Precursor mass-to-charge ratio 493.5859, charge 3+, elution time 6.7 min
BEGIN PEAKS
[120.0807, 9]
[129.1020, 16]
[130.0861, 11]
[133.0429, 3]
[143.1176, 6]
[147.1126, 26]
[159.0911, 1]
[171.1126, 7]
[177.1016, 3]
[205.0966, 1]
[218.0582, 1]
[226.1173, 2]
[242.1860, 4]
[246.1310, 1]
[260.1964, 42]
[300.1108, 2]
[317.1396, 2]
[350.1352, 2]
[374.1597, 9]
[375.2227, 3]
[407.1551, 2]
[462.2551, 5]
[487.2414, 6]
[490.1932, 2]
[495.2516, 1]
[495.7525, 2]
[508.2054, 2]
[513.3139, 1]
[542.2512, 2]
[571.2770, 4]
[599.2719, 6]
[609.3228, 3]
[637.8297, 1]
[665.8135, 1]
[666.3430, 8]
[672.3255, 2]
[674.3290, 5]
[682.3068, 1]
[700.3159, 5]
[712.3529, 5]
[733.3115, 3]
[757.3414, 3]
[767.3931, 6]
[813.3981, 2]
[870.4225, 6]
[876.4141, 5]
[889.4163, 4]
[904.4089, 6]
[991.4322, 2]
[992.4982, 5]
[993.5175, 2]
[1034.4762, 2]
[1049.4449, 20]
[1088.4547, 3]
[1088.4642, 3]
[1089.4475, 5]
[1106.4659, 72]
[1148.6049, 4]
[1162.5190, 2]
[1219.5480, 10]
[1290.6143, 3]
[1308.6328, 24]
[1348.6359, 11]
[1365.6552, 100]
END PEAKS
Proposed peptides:
1) LGC(+57.02)RPQTGFSDIK: 99%
Mods: carbamidomethylation on C3
Elemental formula: C63H103N19O20S
Calculated monoisotopic mass: 1477.7347 Da
Bonds covered: 11 of 12
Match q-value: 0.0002
Neutral mass: 1477.736 Da
Order not shown by the fragments: P5-Q6
Marked peaks: y1 = 147.1126; y2 = 260.1964; y3 = 375.2227; y4 = 462.2551; y5 = 609.3228; y6 = 666.3430; y7 = 767.3931; y9 = 992.4982; y10 = 1148.6049; y11 = 1308.6328; y12 = 1365.6552; b2 = 171.1126; b4 = 487.2414; b6 = 712.3529; b7 = 813.3981; b8 = 870.4225; b11 = 1219.5480; y1-18 = 129.1020; y1-17 = 130.0861; y2-18 = 242.1860; y11-18 = 1290.6143; y12-17 = 1348.6359; y12-18(2+) = 674.3290; a2 = 143.1176; internal GF-28 = 177.1016; internal GF = 205.0966; internal GC(+57.02) = 218.0582; internal PQ = 226.1173; internal C(+57.02)R = 317.1396; internal FSD = 350.1352; internal GC(+57.02)R = 374.1597; internal GFSD = 407.1551; internal C(+57.02)RPQ = 542.2512; Imm-F = 120.0807; Imm-C(cam) = 133.0429

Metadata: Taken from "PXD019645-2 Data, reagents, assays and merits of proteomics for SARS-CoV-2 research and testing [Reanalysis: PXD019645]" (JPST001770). The digesting enzyme was trypsin. Measured on Orbitrap Fusion Lumos.